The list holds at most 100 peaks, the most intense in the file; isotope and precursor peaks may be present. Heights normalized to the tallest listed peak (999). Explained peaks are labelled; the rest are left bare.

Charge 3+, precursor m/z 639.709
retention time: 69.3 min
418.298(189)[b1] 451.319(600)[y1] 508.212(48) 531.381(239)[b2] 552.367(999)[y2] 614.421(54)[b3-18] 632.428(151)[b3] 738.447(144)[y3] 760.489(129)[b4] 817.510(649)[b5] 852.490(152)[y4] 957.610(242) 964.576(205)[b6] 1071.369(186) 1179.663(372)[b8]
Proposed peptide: [+304.2071]-LLTQGFTNWTK[+304.2071], 99%
Mods: a TMTpro tag on the N-terminus and a TMTpro tag on K11
Formula: C77[13C]14H143N17[15N]4O23
Calculated mass: 1916.1017 Da
Share of listed intensity explained: 89%
Bonds covered: 10 of 10
Protein match: SWI/SNF-related matrix-associated actin-dependent regulator of chromatin subfamily A member 1 (SMARCA1, P28370)
Species: Homo sapiens
Neutral mass: 1916.105 Da

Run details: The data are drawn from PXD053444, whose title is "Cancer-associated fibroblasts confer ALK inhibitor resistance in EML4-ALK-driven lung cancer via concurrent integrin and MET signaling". Taxon: Homo sapiens. Experimental condition: run type: fraction series; extract: whole proteome (no phospho-enrichment); tmt channels: vehicle (DMSO) or ALK inhibitor (AL1), monoculture or coculture with fibroblasts, 4 replicates each; fraction: 10. Enzymatic digestion was performed using trypsin. Which instrument? Q Exactive.